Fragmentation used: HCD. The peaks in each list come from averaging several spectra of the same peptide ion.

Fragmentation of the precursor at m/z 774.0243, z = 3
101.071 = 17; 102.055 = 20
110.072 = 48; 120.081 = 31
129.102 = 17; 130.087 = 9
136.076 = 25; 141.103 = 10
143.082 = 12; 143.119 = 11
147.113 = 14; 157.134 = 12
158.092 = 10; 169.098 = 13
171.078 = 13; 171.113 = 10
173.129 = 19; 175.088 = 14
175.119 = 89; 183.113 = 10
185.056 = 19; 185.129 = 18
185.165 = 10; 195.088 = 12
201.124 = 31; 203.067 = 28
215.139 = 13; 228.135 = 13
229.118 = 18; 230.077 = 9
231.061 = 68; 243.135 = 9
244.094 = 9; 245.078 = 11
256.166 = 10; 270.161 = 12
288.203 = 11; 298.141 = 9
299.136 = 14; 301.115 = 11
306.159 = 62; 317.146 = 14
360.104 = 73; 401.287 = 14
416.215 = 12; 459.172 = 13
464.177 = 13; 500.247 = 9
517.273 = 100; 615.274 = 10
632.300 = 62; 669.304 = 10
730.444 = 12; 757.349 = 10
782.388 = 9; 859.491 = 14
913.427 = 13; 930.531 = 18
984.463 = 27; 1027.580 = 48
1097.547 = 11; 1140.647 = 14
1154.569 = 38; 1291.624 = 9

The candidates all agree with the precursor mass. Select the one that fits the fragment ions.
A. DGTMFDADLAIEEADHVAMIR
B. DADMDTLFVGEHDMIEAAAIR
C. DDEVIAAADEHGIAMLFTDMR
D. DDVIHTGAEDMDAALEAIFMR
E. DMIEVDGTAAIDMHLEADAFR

C
Matched b and y ions stand at 2 for A, 2 for B, 12 for C, 3 for D and 1 for E.

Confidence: 99%
Fragment assignments:
| m/z | ion |
|---|---|
| 102.055 | E immonium |
| 110.072 | H immonium |
| 120.081 | F immonium |
| 158.092 | y1-NH3 |
| 175.119 | y1 |
| 203.067 | a2 |
| 231.061 | b2 |
| 256.166 | int(IAA) |
| 306.159 | y2 |
| 360.104 | b3 |
| 459.172 | b4 |
| 669.304 | y5 |
| 782.388 | y6 |
| 913.427 | y7 |
| 984.463 | y8 |
| 1097.547 | y9 |
| 1154.569 | y10 |
| 1291.624 | y11 |